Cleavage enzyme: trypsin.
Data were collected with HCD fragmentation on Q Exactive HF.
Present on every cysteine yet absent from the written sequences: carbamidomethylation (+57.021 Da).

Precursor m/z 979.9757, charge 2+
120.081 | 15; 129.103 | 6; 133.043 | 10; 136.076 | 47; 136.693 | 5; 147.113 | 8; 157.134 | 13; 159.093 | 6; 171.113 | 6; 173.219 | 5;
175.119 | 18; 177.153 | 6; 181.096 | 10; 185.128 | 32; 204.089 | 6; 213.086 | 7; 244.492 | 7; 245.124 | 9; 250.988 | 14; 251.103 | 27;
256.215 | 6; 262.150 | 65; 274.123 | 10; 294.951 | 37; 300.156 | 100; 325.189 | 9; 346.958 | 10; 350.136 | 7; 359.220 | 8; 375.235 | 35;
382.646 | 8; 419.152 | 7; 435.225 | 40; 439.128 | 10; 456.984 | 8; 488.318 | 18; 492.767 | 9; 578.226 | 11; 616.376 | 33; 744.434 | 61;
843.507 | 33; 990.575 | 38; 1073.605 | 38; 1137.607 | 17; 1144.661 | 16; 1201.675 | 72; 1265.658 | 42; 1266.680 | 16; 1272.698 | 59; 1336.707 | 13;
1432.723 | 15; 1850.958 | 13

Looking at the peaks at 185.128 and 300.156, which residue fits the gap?
Gap 115.028: aspartate (D), residue mass 115.027.

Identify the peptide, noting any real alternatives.
LADYCAGAM(+15.99)FVQQLLSR (firm)

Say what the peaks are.
300.156 b3 | 1201.675 y11-CH4SO | 262.150 y2 | 744.434 y6 | 1272.698 y12-CH4SO | 136.076 imm Y | 1265.658 y11 | 990.575 y8 | 1073.605 y9-CH4SO | 375.235 y3 | 616.376 y5 | 843.507 y7 | 185.128 b2 | 175.119 y1 | 488.318 y4 | 1137.607 y9 | 120.081 imm F | 157.134 a2 | 1336.707 y12 | 439.128 int. DYC | 133.043 imm C(cam) | 245.124 y2-NH3 | 350.136 int. ADY

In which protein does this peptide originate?
Ectonucleoside triphosphate diphosphohydrolase 2 (ENTPD2, Q9Y5L3, Homo sapiens), residues 395 to 411.